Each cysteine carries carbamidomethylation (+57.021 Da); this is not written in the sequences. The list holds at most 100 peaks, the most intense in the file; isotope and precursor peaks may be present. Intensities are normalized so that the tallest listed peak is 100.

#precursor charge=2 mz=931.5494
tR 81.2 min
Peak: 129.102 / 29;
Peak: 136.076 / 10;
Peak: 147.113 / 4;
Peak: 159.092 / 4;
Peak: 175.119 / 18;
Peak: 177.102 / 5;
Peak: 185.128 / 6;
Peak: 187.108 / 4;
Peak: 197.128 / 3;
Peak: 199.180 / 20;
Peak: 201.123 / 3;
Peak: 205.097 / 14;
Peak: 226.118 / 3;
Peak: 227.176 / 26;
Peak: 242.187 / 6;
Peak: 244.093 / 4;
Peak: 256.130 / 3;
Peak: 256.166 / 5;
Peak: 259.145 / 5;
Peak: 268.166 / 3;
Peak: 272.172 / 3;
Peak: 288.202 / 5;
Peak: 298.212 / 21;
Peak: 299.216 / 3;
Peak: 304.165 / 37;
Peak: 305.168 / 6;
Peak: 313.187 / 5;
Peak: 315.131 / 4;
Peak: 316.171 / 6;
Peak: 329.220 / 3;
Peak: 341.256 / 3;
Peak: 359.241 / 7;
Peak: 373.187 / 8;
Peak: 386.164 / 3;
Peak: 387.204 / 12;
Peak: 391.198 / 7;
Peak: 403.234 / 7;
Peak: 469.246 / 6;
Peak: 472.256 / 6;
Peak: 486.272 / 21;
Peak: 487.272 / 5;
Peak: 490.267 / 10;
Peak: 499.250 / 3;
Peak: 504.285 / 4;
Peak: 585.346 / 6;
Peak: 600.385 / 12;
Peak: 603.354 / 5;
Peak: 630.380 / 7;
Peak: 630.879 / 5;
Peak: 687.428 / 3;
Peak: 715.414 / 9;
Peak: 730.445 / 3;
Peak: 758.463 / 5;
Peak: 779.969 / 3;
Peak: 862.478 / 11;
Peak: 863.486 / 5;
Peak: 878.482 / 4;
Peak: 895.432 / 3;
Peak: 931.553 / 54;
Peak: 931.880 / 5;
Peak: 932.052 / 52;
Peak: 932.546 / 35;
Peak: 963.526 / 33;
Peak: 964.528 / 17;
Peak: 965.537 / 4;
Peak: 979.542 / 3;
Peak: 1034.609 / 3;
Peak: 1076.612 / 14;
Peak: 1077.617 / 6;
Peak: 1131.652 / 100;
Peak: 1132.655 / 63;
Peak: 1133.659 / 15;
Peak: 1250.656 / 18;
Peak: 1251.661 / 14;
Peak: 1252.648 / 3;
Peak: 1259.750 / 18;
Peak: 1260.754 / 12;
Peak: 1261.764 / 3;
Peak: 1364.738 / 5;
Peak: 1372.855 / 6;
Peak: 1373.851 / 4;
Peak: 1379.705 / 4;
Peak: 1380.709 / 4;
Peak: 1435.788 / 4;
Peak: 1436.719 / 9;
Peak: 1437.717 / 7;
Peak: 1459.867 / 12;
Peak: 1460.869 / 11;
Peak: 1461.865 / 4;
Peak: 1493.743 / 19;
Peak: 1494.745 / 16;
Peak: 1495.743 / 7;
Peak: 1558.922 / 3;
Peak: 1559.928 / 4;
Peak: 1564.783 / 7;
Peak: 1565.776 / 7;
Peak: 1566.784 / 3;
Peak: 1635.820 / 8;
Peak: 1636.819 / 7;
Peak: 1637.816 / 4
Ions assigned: 1131.652 -> y10; 1132.655 -> y10 isotope; 931.553 -> parent^2; 932.052 -> parent^2 isotope; 304.165 -> b3; 932.546 -> parent^2 2nd isotope; 298.212 -> int(LAL); 1259.750 -> y11; 175.119 -> y1; 1133.659 -> y10 2nd isotope; 205.097 -> b2; 1459.867 -> y13; 1260.754 -> y11 isotope; 1460.869 -> y13 isotope; 490.267 -> b5; 136.076 -> immonium Y; 630.380 -> y11^2; 403.234 -> b4; 472.256 -> b5-18; 585.346 -> b6-18; 1372.855 -> y12; 305.168 -> b3 isotope; 630.879 -> y11^2 isotope; 758.463 -> y7; 603.354 -> b6; 177.102 -> a2; 1373.851 -> y12 isotope; 1461.865 -> y13 2nd isotope; 1559.928 -> y14 isotope; 1034.609 -> y9; 329.220 -> int(SLK); 779.969 -> y14^2; 1261.764 -> y11 2nd isotope; 299.216 -> int(LAL) isotope; 730.445 -> y13^2; 1558.922 -> y14; 687.428 -> y6
Possible identities:
1) GFVVSLKPYLALTQAVR, high
PTMs: none
Monoisotopic mass: 1861.0826 Da
Precursor mass error: +0.9 ppm
Intensity explained: 54%
Residues whose order the peaks leave open: G1-F2, Y9-L10, L12-V16

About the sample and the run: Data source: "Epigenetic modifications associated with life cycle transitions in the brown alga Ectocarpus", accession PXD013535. Organism: Ectocarpus siliculosus. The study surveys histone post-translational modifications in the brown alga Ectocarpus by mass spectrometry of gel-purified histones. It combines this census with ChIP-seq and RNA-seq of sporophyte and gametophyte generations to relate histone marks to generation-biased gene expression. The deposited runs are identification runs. Recorded for this sample: strain: Ec32; material: histones from isolated nuclei; extract: acid-extracted histones, SDS-PAGE gel band, protease digest. Proteins were cut into peptides with trypsin. MS2 spectra: HCD, acquired on Q Exactive HF-X.